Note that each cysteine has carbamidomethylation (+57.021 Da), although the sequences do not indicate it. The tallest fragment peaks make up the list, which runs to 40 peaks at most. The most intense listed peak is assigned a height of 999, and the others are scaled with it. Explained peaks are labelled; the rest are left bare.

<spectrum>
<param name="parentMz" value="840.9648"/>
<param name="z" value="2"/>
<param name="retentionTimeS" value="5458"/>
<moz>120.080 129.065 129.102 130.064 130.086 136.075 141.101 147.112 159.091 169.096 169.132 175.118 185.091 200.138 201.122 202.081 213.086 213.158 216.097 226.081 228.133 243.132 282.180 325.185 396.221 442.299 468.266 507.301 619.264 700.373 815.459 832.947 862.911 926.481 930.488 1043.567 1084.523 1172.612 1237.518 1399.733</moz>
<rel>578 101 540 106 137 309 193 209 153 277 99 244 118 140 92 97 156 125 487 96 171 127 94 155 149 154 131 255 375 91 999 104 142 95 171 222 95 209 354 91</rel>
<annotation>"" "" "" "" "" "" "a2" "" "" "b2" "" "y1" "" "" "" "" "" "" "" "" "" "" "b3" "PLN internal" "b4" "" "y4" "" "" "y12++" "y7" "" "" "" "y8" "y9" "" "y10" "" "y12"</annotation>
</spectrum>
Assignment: APLNLEIDPHIHGVR
Confidence: confident
PTMs: none; Chemical formula: C75H121N23O21; Calculated mass: 1679.9107 Da; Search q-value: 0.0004; Protein's organism: Sparus aurata; Cleavage: one end was not made by the enzyme; Residues the ladder does not order: A1-P2, P9-I11, H12-V14

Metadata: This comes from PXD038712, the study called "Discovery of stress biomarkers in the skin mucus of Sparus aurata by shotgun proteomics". Sampled organism(s): Sparus aurata. The sample was digested using trypsin. Mass spectrometer used: Q Exactive.